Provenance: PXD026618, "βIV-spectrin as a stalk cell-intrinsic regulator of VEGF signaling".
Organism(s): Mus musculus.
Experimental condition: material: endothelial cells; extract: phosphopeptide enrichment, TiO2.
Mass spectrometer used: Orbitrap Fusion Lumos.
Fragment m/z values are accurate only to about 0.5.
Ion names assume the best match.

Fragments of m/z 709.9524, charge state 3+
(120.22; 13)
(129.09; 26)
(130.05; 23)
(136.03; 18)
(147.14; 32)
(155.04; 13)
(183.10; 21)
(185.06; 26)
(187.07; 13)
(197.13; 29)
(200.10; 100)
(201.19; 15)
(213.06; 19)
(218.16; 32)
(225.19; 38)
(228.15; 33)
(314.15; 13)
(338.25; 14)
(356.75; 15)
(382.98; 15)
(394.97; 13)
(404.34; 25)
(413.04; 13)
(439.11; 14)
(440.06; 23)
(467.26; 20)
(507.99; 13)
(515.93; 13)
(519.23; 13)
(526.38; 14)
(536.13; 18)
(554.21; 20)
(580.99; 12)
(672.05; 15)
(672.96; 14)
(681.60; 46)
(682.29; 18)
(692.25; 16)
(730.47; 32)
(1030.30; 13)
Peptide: unidentified